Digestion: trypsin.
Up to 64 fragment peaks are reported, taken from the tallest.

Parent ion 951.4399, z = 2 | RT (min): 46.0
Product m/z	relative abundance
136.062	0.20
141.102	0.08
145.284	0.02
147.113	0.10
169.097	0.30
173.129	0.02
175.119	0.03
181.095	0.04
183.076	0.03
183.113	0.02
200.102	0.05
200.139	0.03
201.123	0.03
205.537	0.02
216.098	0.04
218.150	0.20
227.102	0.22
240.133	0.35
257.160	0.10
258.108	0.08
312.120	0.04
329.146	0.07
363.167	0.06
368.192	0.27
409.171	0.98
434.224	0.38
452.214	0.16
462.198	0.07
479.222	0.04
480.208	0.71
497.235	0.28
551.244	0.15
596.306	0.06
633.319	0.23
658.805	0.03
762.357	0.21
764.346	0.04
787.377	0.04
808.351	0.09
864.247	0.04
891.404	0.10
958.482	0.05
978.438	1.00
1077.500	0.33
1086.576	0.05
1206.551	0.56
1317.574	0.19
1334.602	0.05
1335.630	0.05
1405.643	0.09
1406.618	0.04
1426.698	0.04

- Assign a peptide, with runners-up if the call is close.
  QAEPAAQEVSEEAQSEAK [almost certain]

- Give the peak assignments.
  y1 at 147.113, y2 at 218.150, y4 at 434.224, y6 at 633.319, y7 at 762.357, y8 at 891.404, y9 at 978.438, y10 at 1077.500, y11 at 1206.551, y12 at 1334.602, y13 at 1405.643, y15 2+ at 787.377, b2 at 200.102, b3 at 329.146, b5 at 497.235, y2-H2O at 200.139, y2-NH3 at 201.123, y12-NH3 at 1317.574, y12-H2O 2+ at 658.805, b2-NH3 at 183.076, b3-NH3 at 312.120, b4-NH3 at 409.171, b5-H2O at 479.222, b5-NH3 at 480.208, b6-NH3 at 551.244, b8-NH3 at 808.351, int. PA-CO at 141.102, int. PA at 169.097, int. QS at 216.098, int. EP at 227.102, int. PAA at 240.133, int. QE at 258.108, int. PAAQ at 368.192, int. PAAQEV at 596.306

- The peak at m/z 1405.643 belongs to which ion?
  m/z 1405.643 is labelled y13, which refers to the last 13 residues (AQEVSEEAQSEAK), charge 1+.

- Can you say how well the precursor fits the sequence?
  Calculated m/z: 951.4398; error: +0.1 ppm.